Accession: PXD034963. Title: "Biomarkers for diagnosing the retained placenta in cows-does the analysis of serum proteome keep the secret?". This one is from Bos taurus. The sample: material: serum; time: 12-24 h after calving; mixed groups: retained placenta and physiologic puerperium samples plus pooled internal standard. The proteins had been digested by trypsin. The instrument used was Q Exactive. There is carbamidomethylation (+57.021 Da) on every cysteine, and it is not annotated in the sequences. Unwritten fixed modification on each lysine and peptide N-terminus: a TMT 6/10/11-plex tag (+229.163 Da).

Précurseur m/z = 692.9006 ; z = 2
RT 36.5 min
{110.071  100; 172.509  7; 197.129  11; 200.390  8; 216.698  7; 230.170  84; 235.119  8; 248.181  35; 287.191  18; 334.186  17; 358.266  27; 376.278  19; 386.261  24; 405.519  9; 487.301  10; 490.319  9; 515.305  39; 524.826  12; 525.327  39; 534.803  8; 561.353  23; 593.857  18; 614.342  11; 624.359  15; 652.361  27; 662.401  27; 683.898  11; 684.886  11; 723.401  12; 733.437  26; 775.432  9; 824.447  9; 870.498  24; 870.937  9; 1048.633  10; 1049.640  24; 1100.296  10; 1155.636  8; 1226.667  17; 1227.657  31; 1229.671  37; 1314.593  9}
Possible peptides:
1) GVEHATANK 99%
Mods: only the fixed ones; Molecular formula: C54[13C]8H103N15[15N]2O18; Theoretical neutral mass: 1383.7876 Da; Error: -0.7 ppm; Explained intensity: 56%; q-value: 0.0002; Protein match: Thrombospondin-1 (THBS1, Q28178); Position in protein: 633-641; Organism: Bos taurus
Annotation:
mz,ion
110.071,H immonium
230.170,tag ion
515.305,b3
358.266,a2
652.361,b4
662.401,y4
733.437,y5
386.261,b2
870.498,y6
561.353,y3
376.278,y1
287.191,b1
723.401,b5
683.898,precursor-H2O^2+
487.301,a3
824.447,b6
490.319,y2